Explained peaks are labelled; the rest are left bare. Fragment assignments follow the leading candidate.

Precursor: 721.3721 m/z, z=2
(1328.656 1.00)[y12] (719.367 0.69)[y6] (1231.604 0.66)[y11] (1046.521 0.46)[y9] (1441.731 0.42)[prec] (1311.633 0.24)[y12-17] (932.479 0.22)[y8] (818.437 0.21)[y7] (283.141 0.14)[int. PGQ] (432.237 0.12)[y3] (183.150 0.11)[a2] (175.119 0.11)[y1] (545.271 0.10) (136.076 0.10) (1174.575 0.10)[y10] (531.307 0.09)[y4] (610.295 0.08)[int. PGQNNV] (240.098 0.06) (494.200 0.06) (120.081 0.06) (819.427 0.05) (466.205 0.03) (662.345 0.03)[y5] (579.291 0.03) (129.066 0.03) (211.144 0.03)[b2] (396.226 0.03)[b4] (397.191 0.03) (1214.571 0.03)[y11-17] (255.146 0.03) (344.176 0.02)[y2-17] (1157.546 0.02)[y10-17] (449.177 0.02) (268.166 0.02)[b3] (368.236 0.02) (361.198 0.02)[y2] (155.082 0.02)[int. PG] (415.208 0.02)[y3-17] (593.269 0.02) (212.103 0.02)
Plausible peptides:
1. LPGQNNVGMVAWR (99%)
Chemical formula: C63H100N20O17S
Precursor error: +0.0 ppm
Bonds covered: 12 of 12
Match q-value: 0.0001
Observed mass: 1440.730 Da

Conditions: Organisms in this study: Spodoptera frugiperda and Trichoplusia ni. Conditions of this sample: strain: High Five; material: cells; extract: tryptic peptides, high pH reversed-phase prefractionated; method: MaxQuant Andromeda peak list, HCD FTMS. Peptides were generated by digestion with trypsin. Charge deconvolution was applied to those fragments whose charge was readable.